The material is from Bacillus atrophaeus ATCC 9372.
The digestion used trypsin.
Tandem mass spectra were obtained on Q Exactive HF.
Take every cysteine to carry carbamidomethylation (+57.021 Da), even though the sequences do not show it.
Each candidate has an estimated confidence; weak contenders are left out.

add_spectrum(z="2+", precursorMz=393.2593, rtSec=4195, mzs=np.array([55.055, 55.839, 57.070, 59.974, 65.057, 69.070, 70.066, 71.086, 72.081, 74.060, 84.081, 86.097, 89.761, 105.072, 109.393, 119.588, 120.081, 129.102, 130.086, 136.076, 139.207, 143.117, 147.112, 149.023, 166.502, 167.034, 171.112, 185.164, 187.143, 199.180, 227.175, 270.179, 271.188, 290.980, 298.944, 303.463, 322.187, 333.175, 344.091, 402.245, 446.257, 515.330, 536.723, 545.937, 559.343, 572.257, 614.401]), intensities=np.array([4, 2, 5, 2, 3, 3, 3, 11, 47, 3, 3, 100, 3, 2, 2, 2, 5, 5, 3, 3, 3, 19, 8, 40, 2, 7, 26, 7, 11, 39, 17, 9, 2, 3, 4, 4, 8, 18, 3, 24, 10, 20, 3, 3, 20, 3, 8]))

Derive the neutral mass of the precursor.
Computed: 784.504 Da. Method: (m/z − 1.00728) × 2.

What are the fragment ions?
{"y1": 147.112, "y3": 333.175, "y4": 446.257, "y5": 559.343, "b2": 227.175, "y1-H2O": 129.102, "y1-NH3": 130.086, "a2": 199.180, "internal IG-CO": 143.117, "internal IG": 171.112, "K-NH3 immonium": 84.081, "L/I immonium": 86.097}

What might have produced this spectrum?
#1 ILLIGEK (90%)

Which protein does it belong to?
GerKC1 (BATR1942_15855, A0ABM5M1Q6), residues 101 to 107; it is shared, with other genes numbering 1.

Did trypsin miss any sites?
There are none.

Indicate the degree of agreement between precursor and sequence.
The theoretical value, m/z 393.2602, yields a relative error of -2.3 ppm.